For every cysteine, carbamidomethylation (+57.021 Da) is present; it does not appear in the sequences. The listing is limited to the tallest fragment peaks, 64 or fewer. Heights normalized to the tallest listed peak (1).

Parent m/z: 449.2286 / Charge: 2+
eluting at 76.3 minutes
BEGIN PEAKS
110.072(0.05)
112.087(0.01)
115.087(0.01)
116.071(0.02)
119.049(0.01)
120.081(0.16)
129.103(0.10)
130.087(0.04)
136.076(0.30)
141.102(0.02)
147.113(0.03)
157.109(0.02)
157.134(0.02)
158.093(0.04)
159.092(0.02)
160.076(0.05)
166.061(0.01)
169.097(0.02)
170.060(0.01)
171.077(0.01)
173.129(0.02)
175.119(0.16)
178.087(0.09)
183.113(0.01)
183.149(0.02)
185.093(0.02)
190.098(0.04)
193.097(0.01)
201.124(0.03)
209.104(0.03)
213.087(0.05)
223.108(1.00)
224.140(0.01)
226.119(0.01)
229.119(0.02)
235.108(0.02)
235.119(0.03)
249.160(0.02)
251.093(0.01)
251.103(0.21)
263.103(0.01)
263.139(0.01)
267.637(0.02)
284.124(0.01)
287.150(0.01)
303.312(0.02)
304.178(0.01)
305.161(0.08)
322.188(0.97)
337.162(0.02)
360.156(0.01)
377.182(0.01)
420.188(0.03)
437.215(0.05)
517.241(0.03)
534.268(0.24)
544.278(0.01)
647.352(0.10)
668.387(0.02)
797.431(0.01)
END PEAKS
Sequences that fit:
1. SYLPDFR (98%)
Theoretical neutral mass: 896.4392 Da; Error: +3.8 ppm; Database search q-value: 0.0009; From protein: GDP-L-fucose synthase (Gfus, P23591); Organism: Mus musculus; Order taken from the database: S1-Y2
Assignments: 112.087 imm R-NH3; 120.081 imm F; 136.076 imm Y; 157.109 y1-H2O; 158.093 y1-NH3; 175.119 y1; 185.093 PD-CO internal; 213.087 PD internal; 223.108 a2; 235.108 DF-CO internal; 251.103 b2; 263.103 DF internal; 267.637 y4 2+; 304.178 y2-H2O; 305.161 y2-NH3; 322.188 y2; 360.156 PDF internal; 420.188 y3-NH3; 437.215 y3; 517.241 y4-NH3; 534.268 y4; 647.352 y5

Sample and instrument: The material is from Mus musculus. Sample conditions: strain: C57BL/6J; material: isolated lung alveolar type 2 cells; genotype: Sftpc I73T knock-in (I73T/CreERT). The protease used was trypsin. Mass spectrometer Q Exactive HF, fragmentation HCD.